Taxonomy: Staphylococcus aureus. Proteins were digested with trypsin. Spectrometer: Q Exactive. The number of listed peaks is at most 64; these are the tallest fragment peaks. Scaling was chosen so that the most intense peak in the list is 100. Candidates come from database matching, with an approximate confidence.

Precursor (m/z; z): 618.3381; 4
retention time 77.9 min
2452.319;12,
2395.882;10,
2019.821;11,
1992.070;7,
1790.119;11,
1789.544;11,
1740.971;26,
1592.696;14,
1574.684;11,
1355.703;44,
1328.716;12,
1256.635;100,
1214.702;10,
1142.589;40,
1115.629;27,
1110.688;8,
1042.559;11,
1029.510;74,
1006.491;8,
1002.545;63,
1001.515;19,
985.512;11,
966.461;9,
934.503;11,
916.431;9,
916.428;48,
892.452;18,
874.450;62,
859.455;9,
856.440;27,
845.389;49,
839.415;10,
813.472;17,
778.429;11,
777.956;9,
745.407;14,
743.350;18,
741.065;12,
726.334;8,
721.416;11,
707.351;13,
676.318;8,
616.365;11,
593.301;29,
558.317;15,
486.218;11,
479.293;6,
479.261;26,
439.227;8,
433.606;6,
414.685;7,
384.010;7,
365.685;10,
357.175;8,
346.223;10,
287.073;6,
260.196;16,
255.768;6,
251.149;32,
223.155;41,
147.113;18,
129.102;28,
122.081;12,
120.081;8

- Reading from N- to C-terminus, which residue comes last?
  Lysine, i.e. K.

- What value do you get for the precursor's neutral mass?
  2469.323 Da, i.e. (m/z − 1.00728) × 4.

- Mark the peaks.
  y_1 +K = 147.113, y_2 +I = 260.196, y_5 +LNE = 616.365, y_6 +E = 745.407, y_7 +E = 874.450, y_8 +K = 1002.545, y_9 +I = 1115.629, y_9^2 = 558.317, y_10 +V = 1214.702, y_12^2 +LN = 721.416, y_13^2 +L = 777.956, y_14^2 +A = 813.472, y_15 +D = 1740.971, y_17 +NH = 1992.070, y_20^3 +ILD = 778.429, b_2 +HI = 251.149, b_4 +LD = 479.261, b_5 +N = 593.301, b_6^2 +H = 365.685, b_7 +D = 845.389, b_8 +A = 916.428, b_9 +L = 1029.510, b_10 +L = 1142.589, b_11 +N = 1256.635, b_12 +V = 1355.703, y_1-18 = 129.102, y_7-18 = 856.440, y_8-17 = 985.512, b_3-18 = 346.223, b_6-17^2 = 357.175, b_7-17^2 = 414.685, a_2 = 223.155, a_9 = 1001.515, internal EELN = 486.218

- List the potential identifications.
  HILDNHDALLNVIKEELNEIK
Conf.: 99%

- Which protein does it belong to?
  DNA topoisomerase 4 subunit A (parC, P0C1U9), residues 452 to 472 (other genes whose proteins hold it: 3).

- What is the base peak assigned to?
  Assignment for m/z 1256.635: b_11, i.e. the first 11 residues (HILDNHDALLN), charge 1+.

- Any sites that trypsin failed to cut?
  Missed cleavage count: 1; located after K14.